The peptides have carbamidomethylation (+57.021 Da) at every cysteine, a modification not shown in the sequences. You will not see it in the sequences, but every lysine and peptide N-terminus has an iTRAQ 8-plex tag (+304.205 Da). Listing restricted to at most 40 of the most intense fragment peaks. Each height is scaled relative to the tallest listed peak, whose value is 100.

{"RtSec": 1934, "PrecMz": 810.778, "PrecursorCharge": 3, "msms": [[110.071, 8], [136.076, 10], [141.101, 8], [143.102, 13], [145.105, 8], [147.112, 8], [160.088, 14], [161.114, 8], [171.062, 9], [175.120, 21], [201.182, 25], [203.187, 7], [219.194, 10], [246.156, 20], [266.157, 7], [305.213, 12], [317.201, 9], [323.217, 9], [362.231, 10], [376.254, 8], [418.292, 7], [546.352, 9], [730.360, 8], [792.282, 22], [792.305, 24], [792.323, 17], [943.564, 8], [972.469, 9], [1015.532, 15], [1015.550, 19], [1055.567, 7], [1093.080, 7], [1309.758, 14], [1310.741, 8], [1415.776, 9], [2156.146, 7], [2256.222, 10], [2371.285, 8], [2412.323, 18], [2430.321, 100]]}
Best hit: GPVREGDVLTLLESEREAR
ID confidence: fairly high, 90%
Mods: only the fixed ones
Molecular formula: C96[13C]7H176N31[15N]O35
Theoretical neutral mass: 2429.3181 Da
Share of listed intensity explained: 43%
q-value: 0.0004
Protein: Small ribosomal subunit protein eS28 (Rps28, P62858)
Position in protein: 48-66
Organism: Mus musculus
Precursor neutral mass: 2429.312 Da
Order not fixed by the main ion series: P2-D7, V8-E15, R16-E17
Labelled peaks:
| m/z | ion |
|---|---|
| 175.120 | y1 |
| 246.156 | y2 |
| 266.157 | y4^2 |
| 305.213 | intact tag |
| 362.231 | b1 |
| 730.360 | y6-NH3 |
| 972.469 | y8-NH3 |
| 1015.550 | b7 |
| 1093.080 | b17^2 |
| 1310.741 | b10-H2O |
| 1415.776 | y12 |
| 2256.222 | b18 |
| 2430.321 | precursor |

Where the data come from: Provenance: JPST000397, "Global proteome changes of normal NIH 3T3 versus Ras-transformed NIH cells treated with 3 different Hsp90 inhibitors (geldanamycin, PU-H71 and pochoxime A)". Biological source: Mus musculus. Recorded for this sample: material: cultured fibroblast cells; time: 24 h treatment; medium: DMEM with 10% fetal bovine serum; mixed in run: normal NIH-3T3 and Ras-transformed NIH-3T3 cells treated with vehicle (DMSO), geldanamycin, PU-H71 or pochoxime A. Protease for the digest: trypsin. MS instrument: TripleTOF 5600.